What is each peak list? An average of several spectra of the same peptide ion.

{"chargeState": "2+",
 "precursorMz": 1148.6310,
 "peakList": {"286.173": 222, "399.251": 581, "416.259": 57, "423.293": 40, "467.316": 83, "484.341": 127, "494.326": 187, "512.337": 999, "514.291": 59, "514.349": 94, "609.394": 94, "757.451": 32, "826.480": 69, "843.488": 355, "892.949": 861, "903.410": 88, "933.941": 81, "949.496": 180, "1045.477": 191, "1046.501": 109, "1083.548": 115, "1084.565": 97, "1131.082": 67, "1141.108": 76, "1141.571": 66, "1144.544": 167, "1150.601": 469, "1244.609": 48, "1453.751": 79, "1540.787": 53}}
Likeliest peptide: TALLLPFSPIVVAADENEQIR (near certain)
Molecular formula: C104H170N26O32
Monoisotopic mass: 2295.2474 Da
Stretches of unproven order: T1-L3, P9-V11, D15-E18, Q19-R21
Explained peaks: b3 (286.173), b4 (399.251), y3 (416.259), a5 (484.341), b5-H2O (494.326), b5 (512.337), b6 (609.394), b8 (843.488), y16²⁺ (892.949), y7 (903.410), y17²⁺ (949.496), y9 (1045.477), y10 (1144.544), y13 (1453.751), y14 (1540.787)

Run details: The sample was sourced from Zea mays. The method of fragmentation was CID.